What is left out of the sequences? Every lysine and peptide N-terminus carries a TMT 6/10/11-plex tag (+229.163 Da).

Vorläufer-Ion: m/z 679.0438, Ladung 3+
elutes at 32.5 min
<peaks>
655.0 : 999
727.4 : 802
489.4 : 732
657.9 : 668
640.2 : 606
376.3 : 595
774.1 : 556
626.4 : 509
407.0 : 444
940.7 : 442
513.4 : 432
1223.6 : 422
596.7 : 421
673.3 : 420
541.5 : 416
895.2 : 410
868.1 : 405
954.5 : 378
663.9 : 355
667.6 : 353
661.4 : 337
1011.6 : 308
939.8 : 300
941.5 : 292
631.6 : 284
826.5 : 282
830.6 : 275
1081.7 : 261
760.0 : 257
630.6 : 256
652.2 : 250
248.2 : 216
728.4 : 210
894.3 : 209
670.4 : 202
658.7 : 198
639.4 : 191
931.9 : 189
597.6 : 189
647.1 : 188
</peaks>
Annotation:
y1 +K 376.3
y2 +L 489.4
y3 +H 626.4
y4^2 +W 407.0
y7 +GPD 1081.7
y7^2 541.5
y9^2 +VQ 655.0
y13^2 868.1
b5 727.4
b6 +V 826.5
b7 +Q 954.5
b8 +G 1011.6
b10 +PD 1223.6
b12^2 +WH 774.1
b13^2 +L 830.6
prec-H2O^3 673.3
b5 isotope 728.4
Shortlist:
* APDVDVQGPDWHLK: very strong, 99%
Monoisotopic mass: 2034.0940 Da | Precursor mass error: +7.6 ppm | Bond coverage: 9 of 13 | From protein: Neuroblast differentiation-associated protein AHNAK (AHNAK, Q09666) | Taxon: Homo sapiens | Cleavage: one end was not made by the enzyme | Order not shown by the fragments: P2-D5, P9-D10

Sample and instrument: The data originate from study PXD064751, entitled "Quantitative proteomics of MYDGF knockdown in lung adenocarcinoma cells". The sample was prepared from Homo sapiens. The proteins had been digested by trypsin. Fragmentation was carried out by CID, with Orbitrap Fusion Lumos as the instrument. MS2 resolution: low (0.5 m/z tolerance).